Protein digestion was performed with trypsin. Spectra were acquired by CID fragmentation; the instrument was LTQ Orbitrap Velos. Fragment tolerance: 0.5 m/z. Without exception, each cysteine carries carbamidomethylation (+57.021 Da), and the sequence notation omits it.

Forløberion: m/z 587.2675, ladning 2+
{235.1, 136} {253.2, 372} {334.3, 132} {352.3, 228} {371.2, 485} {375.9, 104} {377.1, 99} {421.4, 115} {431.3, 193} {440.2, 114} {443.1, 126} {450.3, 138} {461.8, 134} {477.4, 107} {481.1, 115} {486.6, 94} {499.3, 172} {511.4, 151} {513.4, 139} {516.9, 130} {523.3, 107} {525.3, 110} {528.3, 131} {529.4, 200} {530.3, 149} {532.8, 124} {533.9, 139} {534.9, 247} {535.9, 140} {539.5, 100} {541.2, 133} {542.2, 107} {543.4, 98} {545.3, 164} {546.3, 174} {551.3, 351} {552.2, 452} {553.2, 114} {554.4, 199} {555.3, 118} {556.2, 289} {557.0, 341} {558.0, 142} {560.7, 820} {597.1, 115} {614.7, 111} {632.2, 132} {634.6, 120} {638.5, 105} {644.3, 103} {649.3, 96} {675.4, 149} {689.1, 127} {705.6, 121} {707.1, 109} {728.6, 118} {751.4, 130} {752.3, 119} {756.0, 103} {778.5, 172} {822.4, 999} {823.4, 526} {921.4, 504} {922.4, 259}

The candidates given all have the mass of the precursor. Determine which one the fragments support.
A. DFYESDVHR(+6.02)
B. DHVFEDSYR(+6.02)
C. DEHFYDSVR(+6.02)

The answer is DHVFEDSYR(+6.02), option B. Matched b and y fragment ions: 2 for A, 9 for B and 1 for C.

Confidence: very strong
Ions assigned: 235.1 b2-H2O | 253.2 b2 | 352.3 b3 | 431.3 y3 | 499.3 b4 | 528.3 y4-H2O | 546.3 y4 | 675.4 y5 | 822.4 y6 | 823.4 y6 13C | 921.4 y7 | 922.4 y7 13C